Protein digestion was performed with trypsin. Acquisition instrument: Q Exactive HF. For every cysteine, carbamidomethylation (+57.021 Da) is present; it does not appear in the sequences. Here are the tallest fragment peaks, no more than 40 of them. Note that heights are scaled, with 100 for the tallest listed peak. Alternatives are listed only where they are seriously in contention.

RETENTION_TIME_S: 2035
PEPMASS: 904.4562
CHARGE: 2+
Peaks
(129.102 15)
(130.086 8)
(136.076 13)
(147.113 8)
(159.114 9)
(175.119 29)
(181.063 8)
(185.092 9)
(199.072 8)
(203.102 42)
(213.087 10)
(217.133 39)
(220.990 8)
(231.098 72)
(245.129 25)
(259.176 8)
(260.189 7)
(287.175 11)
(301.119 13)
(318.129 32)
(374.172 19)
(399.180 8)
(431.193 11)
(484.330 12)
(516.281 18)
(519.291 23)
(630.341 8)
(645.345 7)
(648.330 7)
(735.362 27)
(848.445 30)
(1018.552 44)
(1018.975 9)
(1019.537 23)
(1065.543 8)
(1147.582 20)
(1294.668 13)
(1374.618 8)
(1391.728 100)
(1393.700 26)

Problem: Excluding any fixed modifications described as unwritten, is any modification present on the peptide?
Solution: No.

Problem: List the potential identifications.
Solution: {"TESVPFEGLLSEGSSIR": "99%"}

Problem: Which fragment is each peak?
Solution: {"y1": 175.12, "a2": 203.10, "b2-H2O": 213.09, "int. PF-CO": 217.13, "b2": 231.10, "int. PF": 245.13, "b3": 318.13, "int. PFE": 374.17, "b4-H2O": 399.18, "int. PFEG": 431.19, "y5": 519.29, "y6": 648.33, "y7": 735.36, "y8": 848.45, "y10": 1018.55, "y11": 1147.58, "y12": 1294.67, "y13": 1391.73}

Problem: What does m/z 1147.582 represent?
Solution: m/z 1147.582: y11, the last 11 residues (EGLLSEGSSIR), charge 1+.

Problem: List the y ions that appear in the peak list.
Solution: y1, y5, y6, y7, y8, y10, y11, y12 and y13.